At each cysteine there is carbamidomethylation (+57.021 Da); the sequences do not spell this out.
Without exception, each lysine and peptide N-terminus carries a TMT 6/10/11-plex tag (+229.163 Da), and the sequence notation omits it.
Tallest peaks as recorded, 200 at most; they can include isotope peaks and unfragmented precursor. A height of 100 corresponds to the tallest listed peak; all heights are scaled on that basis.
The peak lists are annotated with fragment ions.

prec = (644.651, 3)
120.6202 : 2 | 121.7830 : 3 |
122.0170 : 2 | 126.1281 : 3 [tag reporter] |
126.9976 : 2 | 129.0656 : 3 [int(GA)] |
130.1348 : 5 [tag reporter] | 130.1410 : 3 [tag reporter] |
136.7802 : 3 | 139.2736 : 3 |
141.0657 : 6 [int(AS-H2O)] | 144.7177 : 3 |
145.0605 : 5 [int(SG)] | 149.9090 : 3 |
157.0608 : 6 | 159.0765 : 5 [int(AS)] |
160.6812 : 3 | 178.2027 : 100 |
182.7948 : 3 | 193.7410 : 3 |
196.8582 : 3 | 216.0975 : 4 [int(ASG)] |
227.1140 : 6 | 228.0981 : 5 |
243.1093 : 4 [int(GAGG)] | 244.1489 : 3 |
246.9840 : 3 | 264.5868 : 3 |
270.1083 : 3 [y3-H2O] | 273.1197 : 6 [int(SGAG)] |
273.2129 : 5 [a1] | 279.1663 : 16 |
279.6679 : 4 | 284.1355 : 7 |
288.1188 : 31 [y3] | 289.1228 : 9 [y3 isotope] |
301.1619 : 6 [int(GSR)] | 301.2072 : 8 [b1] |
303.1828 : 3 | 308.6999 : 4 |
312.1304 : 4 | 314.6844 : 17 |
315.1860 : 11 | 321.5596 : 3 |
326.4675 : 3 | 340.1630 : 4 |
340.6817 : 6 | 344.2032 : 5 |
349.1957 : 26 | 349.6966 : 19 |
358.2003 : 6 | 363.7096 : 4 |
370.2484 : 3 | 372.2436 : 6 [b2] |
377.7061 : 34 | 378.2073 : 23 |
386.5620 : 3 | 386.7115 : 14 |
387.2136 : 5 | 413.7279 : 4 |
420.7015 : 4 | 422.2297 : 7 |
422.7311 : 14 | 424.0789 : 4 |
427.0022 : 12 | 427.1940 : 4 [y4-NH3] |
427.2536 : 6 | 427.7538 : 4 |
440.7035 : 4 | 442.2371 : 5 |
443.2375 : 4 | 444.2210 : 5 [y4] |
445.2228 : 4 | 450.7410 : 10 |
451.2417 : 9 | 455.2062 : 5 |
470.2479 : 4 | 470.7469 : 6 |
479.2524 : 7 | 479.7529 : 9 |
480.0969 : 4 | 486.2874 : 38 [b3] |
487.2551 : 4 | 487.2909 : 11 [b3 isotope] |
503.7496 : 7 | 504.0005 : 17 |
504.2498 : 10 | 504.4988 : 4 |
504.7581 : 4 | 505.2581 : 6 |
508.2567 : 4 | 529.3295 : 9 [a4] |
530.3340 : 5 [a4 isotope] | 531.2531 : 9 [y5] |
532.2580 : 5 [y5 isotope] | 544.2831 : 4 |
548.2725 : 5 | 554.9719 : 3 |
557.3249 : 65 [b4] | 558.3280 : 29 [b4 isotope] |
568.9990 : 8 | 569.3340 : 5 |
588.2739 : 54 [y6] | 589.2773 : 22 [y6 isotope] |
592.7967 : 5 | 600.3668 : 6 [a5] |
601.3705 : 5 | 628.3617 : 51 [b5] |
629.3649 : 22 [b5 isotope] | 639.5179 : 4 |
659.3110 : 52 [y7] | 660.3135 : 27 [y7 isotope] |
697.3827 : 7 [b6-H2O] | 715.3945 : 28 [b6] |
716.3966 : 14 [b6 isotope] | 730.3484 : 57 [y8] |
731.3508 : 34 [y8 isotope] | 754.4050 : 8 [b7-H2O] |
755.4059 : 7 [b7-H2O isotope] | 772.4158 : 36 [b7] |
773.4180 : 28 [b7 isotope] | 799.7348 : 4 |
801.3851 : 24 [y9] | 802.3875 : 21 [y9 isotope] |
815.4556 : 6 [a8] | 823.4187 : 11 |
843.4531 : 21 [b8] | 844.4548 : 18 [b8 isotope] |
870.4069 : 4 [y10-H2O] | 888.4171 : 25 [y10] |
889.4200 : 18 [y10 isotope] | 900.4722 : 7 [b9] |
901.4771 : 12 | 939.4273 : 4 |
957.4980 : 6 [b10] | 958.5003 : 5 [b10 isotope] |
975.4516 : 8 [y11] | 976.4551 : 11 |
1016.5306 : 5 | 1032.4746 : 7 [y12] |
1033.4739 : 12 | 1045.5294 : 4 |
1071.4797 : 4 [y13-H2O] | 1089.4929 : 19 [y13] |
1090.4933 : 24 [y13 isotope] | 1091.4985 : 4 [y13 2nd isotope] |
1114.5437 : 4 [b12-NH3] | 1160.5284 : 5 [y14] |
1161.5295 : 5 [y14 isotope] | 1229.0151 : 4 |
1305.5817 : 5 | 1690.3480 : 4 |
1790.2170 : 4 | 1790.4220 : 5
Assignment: AANAASGAGGSSAAAGSRPGD (prob. 99%)
Elemental formula: C73[13C]4H127N26[15N]O31 | Calculated mass: 1930.9296 Da | Residues the ladder does not order: P19-D21

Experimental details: In terms of species, the sample is from Mus musculus. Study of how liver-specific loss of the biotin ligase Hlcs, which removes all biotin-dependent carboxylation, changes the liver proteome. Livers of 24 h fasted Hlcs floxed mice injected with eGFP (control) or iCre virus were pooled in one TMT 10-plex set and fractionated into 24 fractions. Sample conditions: run type: fraction series; material: liver; genotype: Hlcs floxed; time: 24 h fasted; tmt mix: eGFP-injected control and iCre-injected Hlcs liver knockout; fraction: 3. Proteolysis: trypsin. The peptide ions were fragmented by HCD; the mass spectrometer was Orbitrap Fusion Lumos.